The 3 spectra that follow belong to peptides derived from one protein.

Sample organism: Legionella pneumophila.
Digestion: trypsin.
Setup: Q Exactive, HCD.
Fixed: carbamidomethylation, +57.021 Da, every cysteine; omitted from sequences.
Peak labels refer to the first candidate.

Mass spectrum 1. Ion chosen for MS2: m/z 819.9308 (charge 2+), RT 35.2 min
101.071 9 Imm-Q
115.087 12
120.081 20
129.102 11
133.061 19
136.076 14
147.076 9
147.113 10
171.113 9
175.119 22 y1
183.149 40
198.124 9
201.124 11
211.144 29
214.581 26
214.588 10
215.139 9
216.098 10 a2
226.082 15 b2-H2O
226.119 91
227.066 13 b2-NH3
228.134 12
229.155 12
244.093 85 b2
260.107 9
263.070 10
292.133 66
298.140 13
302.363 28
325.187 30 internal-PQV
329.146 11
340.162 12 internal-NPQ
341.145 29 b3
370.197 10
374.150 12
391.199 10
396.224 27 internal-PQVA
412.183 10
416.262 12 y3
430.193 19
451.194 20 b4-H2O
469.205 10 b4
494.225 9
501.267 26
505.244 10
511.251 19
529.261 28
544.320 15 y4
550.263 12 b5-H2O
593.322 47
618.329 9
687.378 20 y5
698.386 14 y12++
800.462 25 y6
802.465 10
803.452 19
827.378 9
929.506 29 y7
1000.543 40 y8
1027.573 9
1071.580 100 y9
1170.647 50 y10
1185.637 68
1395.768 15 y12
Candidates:
1) ENPQVAAELE(+14.02)QQIR, strong

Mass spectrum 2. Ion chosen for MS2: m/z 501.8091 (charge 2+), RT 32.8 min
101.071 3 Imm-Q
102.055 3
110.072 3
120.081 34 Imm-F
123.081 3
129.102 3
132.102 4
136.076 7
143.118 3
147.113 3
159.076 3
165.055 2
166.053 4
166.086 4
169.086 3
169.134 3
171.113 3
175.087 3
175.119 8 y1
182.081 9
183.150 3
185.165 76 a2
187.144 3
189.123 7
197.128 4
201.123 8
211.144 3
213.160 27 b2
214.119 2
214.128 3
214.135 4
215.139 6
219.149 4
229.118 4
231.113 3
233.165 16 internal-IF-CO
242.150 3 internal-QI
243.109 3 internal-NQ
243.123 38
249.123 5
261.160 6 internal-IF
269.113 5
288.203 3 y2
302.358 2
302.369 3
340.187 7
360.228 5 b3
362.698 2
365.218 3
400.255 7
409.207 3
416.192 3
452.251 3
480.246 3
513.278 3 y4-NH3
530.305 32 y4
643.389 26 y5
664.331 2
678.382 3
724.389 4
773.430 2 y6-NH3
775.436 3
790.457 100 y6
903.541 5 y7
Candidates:
1) VIFINQIR, very strong

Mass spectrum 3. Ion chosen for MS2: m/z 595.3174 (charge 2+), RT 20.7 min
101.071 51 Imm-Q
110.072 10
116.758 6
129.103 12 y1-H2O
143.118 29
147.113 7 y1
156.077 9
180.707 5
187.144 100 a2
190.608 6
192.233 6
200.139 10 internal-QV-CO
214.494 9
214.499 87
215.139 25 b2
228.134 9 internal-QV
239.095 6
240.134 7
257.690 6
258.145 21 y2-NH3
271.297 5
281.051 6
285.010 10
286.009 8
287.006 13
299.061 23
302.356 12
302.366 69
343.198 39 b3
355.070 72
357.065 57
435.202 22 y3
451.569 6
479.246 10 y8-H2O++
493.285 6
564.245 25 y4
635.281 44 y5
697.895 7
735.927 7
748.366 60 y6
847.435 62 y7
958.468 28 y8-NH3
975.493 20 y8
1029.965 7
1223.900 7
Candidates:
1) TLQVIAECQK, very strong

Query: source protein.
Protein RecA (recA, Q05358).

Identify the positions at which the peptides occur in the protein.
TLQVIAECQK (76-85), VIFINQIR (189-196), ENPQVAAELEQQIR (311-324).

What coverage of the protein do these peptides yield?
The coverage comes to 32 of 348 residues, or 9%.